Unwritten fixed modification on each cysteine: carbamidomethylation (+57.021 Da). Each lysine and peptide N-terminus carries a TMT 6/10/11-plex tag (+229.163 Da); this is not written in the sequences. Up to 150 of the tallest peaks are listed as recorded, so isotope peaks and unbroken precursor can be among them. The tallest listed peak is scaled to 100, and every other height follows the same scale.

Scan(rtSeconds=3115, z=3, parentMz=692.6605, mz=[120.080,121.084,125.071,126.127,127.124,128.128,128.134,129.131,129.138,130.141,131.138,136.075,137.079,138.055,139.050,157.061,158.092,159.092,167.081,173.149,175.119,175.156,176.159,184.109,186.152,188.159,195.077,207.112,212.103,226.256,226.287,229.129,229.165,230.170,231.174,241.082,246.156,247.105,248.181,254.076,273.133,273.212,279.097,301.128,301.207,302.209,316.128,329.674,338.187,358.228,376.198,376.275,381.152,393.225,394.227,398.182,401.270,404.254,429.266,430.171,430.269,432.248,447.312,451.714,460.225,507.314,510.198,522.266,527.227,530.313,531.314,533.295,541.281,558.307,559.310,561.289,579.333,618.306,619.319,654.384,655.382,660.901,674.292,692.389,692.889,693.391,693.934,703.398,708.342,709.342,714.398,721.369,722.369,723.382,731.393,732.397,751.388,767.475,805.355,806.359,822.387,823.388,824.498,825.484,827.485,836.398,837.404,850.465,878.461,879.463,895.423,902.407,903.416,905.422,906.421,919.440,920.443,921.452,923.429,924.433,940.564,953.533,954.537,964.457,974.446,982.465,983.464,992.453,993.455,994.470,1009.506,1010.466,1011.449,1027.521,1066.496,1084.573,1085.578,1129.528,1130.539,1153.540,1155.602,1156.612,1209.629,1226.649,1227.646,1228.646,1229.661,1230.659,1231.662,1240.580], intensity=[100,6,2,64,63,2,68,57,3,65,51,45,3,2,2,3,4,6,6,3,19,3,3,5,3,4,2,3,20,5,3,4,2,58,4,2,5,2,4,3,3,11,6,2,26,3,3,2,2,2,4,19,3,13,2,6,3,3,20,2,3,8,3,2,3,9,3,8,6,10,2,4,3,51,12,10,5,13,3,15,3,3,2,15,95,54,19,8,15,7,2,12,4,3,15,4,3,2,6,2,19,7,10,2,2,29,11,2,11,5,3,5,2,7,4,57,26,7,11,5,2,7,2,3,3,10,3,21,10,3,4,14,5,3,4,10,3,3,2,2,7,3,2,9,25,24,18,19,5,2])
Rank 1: AQEYDSSFPNWEFAR (high, 99%)
Formula: C92[13C]4H131N22[15N]O29; Calculated mass: 2074.9588 Da; Precursor error: +0.4 ppm; Share of listed intensity explained: 66%; Backbone bonds with an ion: 14 of 14; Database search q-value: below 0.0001; Order taken from the database: none
Peak identities:
m/z 120.080: immonium F
m/z 121.084: immonium F 13C
m/z 126.127: reporter
m/z 127.124: reporter
m/z 128.128: reporter
m/z 128.134: reporter
m/z 129.131: reporter
m/z 129.138: reporter
m/z 130.141: reporter
m/z 131.138: reporter
m/z 136.075: immonium Y
m/z 137.079: immonium Y 13C
m/z 158.092: y1-NH3+
m/z 159.092: immonium W
m/z 175.119: y1+
m/z 184.109: int PN-CO
m/z 212.103: int PN
m/z 229.129: y2-NH3+
m/z 230.170: whole tag
m/z 231.174: whole tag 13C
m/z 246.156: y2+
m/z 273.133: int NW-CO
m/z 273.212: a1+
m/z 279.097: int YD
m/z 301.128: int NW
m/z 301.207: b1+
m/z 302.209: b1+ 13C
m/z 316.128: int WE
m/z 376.198: y3-NH3+
m/z 393.225: y3+
m/z 394.227: y3+ 13C
m/z 398.182: int PNW
m/z 401.270: a2+
m/z 429.266: b2+
m/z 430.171: int NWE
m/z 430.269: b2+ 13C
m/z 451.714: y7-NH3++
m/z 460.225: y7++
m/z 522.266: y4+
m/z 527.227: int PNWE
m/z 530.313: a3+
m/z 531.314: a3+ 13C
m/z 541.281: b3-NH3+
m/z 558.307: b3+
m/z 559.310: b3+ 13C
m/z 674.292: int PNWEF
m/z 708.342: y5+
m/z 709.342: y5+ 13C
m/z 721.369: b4+
m/z 722.369: b4+ 13C
m/z 805.355: y6-NH3+
m/z 806.359: y6-NH3+ 13C
m/z 822.387: y6+
m/z 823.388: y6+ 13C
m/z 836.398: b5+
m/z 837.404: b5+ 13C
m/z 902.407: y7-NH3+
m/z 903.416: y7-NH3+ 13C
m/z 905.422: b6-H2O+
m/z 906.421: b6-H2O+ 13C
m/z 919.440: y7+
m/z 920.443: y7+ 13C
m/z 921.452: y7+ 13C2
m/z 923.429: b6+
m/z 924.433: b6+ 13C
m/z 982.465: a7+
m/z 983.464: a7+ 13C
m/z 992.453: b7-H2O+
m/z 993.455: b7-H2O+ 13C
m/z 1010.466: b7+
m/z 1153.540: y9+
m/z 1240.580: y10+

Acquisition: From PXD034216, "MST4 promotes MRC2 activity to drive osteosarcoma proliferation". Species sampled: Homo sapiens. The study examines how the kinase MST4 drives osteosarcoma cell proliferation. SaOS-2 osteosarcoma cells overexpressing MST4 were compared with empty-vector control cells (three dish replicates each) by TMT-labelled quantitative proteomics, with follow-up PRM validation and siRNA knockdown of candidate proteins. Conditions of this sample: strain: SaOS-2; material: osteosarcoma cells; tmt mix: MST4 overexpression and empty vector control, three replicates each. Digestion was done with trypsin. Run on Orbitrap Fusion, fragmented with HCD.